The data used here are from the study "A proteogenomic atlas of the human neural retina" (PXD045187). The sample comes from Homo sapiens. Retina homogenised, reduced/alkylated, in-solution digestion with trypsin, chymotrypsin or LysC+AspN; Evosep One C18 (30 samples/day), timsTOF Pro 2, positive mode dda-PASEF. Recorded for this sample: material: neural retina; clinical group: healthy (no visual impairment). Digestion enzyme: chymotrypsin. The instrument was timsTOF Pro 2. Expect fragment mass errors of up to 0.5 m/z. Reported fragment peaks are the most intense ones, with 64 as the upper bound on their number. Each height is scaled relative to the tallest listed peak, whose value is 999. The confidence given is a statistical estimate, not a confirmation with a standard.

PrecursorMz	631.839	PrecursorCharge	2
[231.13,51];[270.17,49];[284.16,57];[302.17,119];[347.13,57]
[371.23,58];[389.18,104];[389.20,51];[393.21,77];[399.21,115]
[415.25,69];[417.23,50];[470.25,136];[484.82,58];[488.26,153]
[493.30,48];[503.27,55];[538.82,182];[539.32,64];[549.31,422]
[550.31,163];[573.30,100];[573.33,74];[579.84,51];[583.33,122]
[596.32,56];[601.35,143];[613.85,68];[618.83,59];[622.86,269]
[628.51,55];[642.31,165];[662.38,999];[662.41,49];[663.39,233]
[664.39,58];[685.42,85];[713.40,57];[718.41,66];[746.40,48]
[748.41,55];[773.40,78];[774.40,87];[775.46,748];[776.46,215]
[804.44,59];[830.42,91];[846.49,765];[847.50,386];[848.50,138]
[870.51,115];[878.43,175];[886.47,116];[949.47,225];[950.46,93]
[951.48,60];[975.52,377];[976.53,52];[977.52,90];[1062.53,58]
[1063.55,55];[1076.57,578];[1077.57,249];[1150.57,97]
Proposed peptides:
- SVTEALIRTC[+57.0215]L (prob. 0.99)
Modifications: carbamidomethylation on C10 | Chemical formula: C53H95N15O18S | Theoretical neutral mass: 1261.6700 Da | Intensity explained: 67% | Backbone bonds with an ion: 7 of 10 | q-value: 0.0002 | Organism: Homo sapiens | Measured neutral mass: 1261.663 Da | Residues the ladder does not order: S1-V2, T9-L11
Peak assignments: 393.21 y3; 549.31 y4; 662.38 y5; 775.46 y6; 846.49 y7; 975.52 y8; 1076.57 y9; 538.82 y9²⁺; 417.23 b4; 488.26 b5; 601.35 b6; 870.51 b8; 270.17 b3-H2O; 399.21 b4-H2O; 470.25 b5-H2O; 583.33 b6-H2O; 389.18 a4; 573.30 a6; 622.86 parent-H2O²⁺; 550.31 y4 isotope; 776.46 y6 isotope; 847.50 y7 isotope; 976.53 y8 isotope; 1077.57 y9 isotope